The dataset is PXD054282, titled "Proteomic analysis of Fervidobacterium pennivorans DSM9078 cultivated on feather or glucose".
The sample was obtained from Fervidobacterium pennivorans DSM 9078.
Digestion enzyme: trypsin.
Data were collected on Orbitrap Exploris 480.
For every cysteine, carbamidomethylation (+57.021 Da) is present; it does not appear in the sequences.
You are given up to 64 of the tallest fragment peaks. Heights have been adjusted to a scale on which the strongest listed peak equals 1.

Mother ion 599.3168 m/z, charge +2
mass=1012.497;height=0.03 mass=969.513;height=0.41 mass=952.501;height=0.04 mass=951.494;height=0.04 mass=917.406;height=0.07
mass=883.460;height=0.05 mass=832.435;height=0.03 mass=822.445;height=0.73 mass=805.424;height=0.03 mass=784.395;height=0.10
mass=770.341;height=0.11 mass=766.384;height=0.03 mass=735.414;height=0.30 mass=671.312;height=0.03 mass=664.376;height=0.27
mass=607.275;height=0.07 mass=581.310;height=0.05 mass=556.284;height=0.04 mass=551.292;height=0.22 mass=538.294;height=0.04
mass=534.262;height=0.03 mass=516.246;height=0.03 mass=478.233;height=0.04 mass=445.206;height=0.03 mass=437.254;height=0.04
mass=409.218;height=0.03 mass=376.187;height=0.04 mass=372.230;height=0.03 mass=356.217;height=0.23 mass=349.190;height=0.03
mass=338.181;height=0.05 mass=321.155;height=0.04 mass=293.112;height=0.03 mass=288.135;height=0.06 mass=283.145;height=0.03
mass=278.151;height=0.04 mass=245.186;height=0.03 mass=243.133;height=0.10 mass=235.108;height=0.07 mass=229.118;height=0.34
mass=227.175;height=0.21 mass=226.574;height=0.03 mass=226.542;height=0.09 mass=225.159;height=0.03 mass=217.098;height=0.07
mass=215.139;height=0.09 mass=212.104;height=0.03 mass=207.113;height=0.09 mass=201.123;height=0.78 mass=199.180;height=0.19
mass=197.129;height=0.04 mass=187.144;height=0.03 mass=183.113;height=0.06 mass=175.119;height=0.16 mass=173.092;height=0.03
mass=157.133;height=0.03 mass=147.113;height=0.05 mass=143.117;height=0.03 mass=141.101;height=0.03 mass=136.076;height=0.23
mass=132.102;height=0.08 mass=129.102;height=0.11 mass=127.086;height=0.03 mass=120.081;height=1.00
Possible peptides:
1) DLFSAINVYR: almost certain
Modified residues: none
Calculated mass: 1196.6190 Da
Error: +0.1 ppm
Matched intensity: 66%
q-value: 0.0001
From protein: Glycosyltransferase (Ferpe_0502, H9UAU7)
Location: 236-245
Stretches of unproven order: D1-L2
Peak identities:
- 175.119: y1
- 338.181: y2
- 437.254: y3
- 551.292: y4
- 664.376: y5
- 735.414: y6
- 822.445: y7
- 969.513: y8
- 229.118: b2
- 376.187: b3
- 321.155: y2-NH3
- 805.424: y7-NH3
- 951.494: y8-H2O
- 445.206: b4-H2O
- 516.246: b5-H2O
- 201.123: a2
- 207.113: int FS-CO
- 217.098: int FS-H2O
- 235.108: int FS
- 120.081: F immonium
- 136.076: Y immonium
- 952.501: y8-H2O M+1